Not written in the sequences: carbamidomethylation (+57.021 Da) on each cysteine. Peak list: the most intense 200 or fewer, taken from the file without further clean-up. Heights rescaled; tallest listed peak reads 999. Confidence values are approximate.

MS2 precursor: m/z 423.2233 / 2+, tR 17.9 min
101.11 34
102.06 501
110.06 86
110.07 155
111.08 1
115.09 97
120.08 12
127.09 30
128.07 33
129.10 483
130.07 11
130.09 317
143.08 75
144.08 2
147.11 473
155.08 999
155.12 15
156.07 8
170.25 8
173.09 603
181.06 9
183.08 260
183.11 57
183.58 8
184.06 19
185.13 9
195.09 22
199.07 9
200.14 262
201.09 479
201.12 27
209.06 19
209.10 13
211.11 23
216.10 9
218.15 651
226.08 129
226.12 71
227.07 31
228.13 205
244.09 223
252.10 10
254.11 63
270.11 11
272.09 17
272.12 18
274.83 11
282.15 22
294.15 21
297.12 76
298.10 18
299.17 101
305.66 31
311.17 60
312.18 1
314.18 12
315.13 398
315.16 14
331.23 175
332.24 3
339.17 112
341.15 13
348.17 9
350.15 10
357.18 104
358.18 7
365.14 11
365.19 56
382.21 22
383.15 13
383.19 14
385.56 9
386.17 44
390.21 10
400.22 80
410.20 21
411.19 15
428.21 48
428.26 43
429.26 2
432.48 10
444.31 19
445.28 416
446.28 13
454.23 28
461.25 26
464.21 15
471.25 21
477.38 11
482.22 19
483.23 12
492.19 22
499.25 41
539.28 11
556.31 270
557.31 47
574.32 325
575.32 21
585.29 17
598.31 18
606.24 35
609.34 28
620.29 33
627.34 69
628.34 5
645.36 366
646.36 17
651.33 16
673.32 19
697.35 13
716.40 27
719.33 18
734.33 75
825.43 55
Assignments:
  147.11 y1
  218.15 y2
  331.23 y3
  445.28 y4
  574.32 y5
  645.36 y6
  716.40 y7
  201.09 b2
  272.12 b3
  129.10 y1-H2O
  130.09 y1-NH3
  200.14 y2-H2O
  201.12 y2-NH3
  428.26 y4-NH3
  556.31 y5-H2O
  627.34 y6-H2O
  314.18 y6-H2O 2+
  183.08 b2-H2O
  254.11 b3-H2O
  102.06 a1
  173.09 a2
  115.09 AA-CO internal
  143.08 AA internal
  185.13 LA internal
  216.10 EN-CO internal
  226.08 EN-H2O internal
  228.13 NL internal
  244.09 EN internal
  297.12 AEN-H2O internal
  299.17 NLA internal
  315.13 AEN internal
  339.17 ENL-H2O internal
  357.18 ENL internal
  386.17 AAEN internal
  101.11 imm K
  144.08 AA internal 13C
  332.24 y3 13C
  358.18 ENL internal 13C
  429.26 y4-NH3 13C
  446.28 y4 13C
  575.32 y5 13C
  646.36 y6 13C
Interpretation: EAAENLAK (prob. 0.99)
Theoretical neutral mass: 844.4290 Da; Intensity explained: 73%; Cleavages seen: 7 of 7; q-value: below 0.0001; Source protein: Peptidyl-prolyl cis-trans isomerase (HMPREF9195_00806, A0AA87TFA8); Position in protein: 115-122

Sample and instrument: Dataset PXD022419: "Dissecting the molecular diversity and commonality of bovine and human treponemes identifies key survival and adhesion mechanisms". Experimental condition: material: cell pellet. Proteins were digested with trypsin. Mass spectrometer used: Q Exactive.